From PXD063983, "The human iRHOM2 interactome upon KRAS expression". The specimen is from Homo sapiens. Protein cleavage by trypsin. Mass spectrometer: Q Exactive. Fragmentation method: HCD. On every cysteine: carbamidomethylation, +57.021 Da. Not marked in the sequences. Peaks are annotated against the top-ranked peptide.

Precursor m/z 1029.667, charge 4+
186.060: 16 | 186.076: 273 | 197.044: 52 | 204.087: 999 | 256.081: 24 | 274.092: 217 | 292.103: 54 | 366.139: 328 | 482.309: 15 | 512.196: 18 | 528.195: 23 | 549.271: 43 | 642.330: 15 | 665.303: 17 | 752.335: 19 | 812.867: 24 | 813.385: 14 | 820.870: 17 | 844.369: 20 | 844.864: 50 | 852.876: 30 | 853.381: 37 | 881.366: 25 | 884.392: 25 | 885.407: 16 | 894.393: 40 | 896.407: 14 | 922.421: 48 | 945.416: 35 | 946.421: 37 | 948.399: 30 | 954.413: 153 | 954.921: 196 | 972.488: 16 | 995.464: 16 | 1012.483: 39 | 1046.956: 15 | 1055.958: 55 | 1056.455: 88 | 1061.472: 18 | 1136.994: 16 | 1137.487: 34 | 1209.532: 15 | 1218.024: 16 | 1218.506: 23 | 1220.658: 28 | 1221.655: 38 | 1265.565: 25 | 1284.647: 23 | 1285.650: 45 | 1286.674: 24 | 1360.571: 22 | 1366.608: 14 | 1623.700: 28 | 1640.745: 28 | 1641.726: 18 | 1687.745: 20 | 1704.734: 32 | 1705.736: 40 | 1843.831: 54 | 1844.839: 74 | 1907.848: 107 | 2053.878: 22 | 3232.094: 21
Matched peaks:
ion	m/z
y_4	549.271
y_7 +HM(ox)D	948.399
y_8 +L	1061.472
y_10 +GF	1265.565
y_11 +T	1366.608
y_12^2 +H	752.335
y_7-64	884.392
ox HexNAc-H2O	186.076
ox HexNAc	204.087
ox NeuAc-H2O	274.092
ox NeuAc	292.103
ox HexHexNAc	366.139
ox HexHexNAcFuc	512.196
ox Hex2HexNAc	528.195
Y0^2	852.876
Y1^2	954.413
Y2^2	1055.958
Y3^2	1136.994
Y4^2	1218.024
Y0	1704.734
Y1	1907.848
Y1+Fuc	2053.878
Y0^2 13C	853.381
Y1^2 13C	954.921
Y2^2 13C	1056.455
Y3^2 13C	1137.487
Y0 13C	1705.736
Likeliest peptide: SNHTGFLHM(ox)DCEIK with an N-glycan of about 2409 Da, composition not settled, taking the precursor as the M+2 isotope peak
Match confidence: 0.90
Measured neutral mass: 4114.639 Da